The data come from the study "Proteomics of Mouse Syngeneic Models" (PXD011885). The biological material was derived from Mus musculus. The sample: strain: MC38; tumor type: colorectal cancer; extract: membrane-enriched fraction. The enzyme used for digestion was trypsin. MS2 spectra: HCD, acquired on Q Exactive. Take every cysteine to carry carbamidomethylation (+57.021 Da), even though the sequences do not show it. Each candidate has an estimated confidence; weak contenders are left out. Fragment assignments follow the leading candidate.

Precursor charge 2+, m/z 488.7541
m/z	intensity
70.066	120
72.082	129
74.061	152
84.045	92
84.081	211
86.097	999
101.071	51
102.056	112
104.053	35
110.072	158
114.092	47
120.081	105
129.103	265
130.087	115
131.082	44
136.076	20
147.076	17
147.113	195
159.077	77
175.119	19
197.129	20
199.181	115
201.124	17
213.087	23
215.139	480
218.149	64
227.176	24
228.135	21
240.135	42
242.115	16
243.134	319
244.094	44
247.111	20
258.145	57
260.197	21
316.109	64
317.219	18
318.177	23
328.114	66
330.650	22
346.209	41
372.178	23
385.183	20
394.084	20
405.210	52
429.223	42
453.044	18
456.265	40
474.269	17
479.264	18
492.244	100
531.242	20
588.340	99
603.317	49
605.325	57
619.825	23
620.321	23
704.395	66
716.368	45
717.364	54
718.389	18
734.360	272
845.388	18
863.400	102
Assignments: 147.113 is y1 | 318.177 is y3 | 405.210 is y4 | 492.244 is y5 | 605.325 is y6 | 734.360 is y7 | 863.400 is y8 | 243.134 is b2 | 372.178 is b3 | 129.103 is y1-H2O | 130.087 is y1-NH3 | 215.139 is a2 | 201.124 is LS internal | 84.045 is imm(E-H2O) | 84.081 is imm(K-NH3) | 86.097 is imm(L/I) | 102.056 is imm(E)
Potential peptides:
#1 LEELSSGNK 0.99
Mods: none
Chemical formula: C40H69N11O17
Theoretical neutral mass: 975.4873 Da
Error: +6.5 ppm
Bond coverage: 7 of 8
Protein's organism: Mus musculus
Neutral mass: 975.494 Da
Order taken from the database: G7-N8